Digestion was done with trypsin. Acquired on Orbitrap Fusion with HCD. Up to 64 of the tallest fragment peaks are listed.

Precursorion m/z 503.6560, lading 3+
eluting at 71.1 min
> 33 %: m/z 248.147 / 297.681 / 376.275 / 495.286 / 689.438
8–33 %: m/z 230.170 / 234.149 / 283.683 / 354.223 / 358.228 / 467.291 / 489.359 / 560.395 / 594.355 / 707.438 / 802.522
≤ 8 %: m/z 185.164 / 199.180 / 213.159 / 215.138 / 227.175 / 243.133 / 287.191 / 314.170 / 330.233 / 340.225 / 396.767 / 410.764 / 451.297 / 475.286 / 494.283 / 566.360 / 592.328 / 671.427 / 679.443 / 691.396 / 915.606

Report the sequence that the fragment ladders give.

In neutral form, the 3+ precursor at m/z 503.6560 has a mass of 1507.946 Da.

The y series goes from the C-terminus, and its starting value is water plus a proton (19.018):
y1 376.275: +357.257 = K(+229.16)
y2 489.359: +113.084 = L/I
y3 560.395: +71.036 = A
y4 689.438: +129.043 = E
y5 802.522: +113.084 = L/I
y6 915.606: +113.084 = L/I
Final y -> MH+: 593.35 = an unresolved gap

b ions read from the N-terminal end; the starting point is a proton (1.007):
b1 287.191: +286.184 = G with the terminal +229.16
b2 358.228: +71.037 = A
b3 495.286: +137.058 = H
b4 594.355: +99.069 = V
b5 707.438: +113.083 = L/I

Peptide matched to the spectrum: [+229.1629]-GAHVLIEALK[+229.1629], computed mass 1507.949 Da. Caveat: nothing in these steps tells L from I.

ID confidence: 99%
Matched peaks:
185.16 → VL-CO internal
199.18 → LI-CO internal
213.16 → VL internal
215.14 → IE-CO internal
227.18 → LI internal
230.17 → cleaved tag
243.13 → IE internal
248.15 → b3(2+)
287.19 → b1
297.68 → b4(2+)
314.17 → IEA internal
330.23 → a2
354.22 → b5(2+)
358.23 → b2
376.28 → y1
410.76 → b6(2+)
467.29 → a3
475.29 → b7(2+)
489.36 → y2
495.29 → b3
560.40 → y3
566.36 → a4
594.36 → b4
671.43 → y4-H2O
679.44 → a5
689.44 → y4
707.44 → b5
802.52 → y5
915.61 → y6